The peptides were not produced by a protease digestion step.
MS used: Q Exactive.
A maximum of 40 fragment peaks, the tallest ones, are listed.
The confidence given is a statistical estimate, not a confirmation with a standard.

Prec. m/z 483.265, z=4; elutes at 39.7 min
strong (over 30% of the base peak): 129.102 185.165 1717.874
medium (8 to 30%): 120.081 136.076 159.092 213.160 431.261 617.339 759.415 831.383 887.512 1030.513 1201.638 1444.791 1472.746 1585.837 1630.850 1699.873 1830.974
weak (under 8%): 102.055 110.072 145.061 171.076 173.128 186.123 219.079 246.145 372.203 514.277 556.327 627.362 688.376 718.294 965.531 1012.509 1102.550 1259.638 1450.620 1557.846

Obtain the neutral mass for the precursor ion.
Applying (m/z − 1.00728) × 4 yields 1929.031 Da.

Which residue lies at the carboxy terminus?
G, glycine.

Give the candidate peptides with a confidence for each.
- VLSGEDKSNIKAAWGKIGG | 99%

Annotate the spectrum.
y3+ 246.145
y5+ 431.261
y6+ 617.339
y7+ 688.376
y8+ 759.415
y9+ 887.512
y14+ 1444.791
y16+ 1630.850
y17+ 1717.874
y18+ 1830.974
b2+ 213.160
y17-H2O+ 1699.873
a2+ 185.165
internal-SG 145.061
internal-GK 186.123
internal-WGK 372.203
Imm-E 102.055
Imm-W 159.092